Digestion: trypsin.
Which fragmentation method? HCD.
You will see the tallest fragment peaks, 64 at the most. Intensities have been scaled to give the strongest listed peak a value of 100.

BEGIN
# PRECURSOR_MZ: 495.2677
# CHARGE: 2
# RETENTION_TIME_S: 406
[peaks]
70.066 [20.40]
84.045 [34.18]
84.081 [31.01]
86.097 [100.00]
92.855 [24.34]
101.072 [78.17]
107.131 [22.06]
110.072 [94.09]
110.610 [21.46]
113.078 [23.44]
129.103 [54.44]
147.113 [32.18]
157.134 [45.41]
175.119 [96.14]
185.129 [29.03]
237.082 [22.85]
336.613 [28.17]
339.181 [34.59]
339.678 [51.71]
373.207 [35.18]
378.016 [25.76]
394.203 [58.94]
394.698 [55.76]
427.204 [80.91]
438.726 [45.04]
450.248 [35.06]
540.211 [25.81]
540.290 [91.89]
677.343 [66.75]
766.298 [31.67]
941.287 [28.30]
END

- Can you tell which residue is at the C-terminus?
  R = arginine.

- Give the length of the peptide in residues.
  8 residues.

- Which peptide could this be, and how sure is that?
  LAQHIHDR [0.99]

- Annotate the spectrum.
  imm L/I at 86.097, y1 at 175.119, imm H at 110.072, y4 at 540.290, y3 at 427.204, imm Q at 101.072, y5 at 677.343, y6-H2O 2+ at 394.203, y6-NH3 2+ at 394.698, a2 at 157.134, y7 2+ at 438.726, b4 at 450.248, y5 2+ at 339.181, imm Q-NH3 at 84.045, b2 at 185.129

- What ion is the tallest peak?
  m/z 86.097 is due to imm L/I, that is, the immonium ion of leucine or isoleucine.

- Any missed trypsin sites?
  There are none.

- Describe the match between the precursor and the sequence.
  The expected m/z is 495.2674, making the error +0.6 ppm.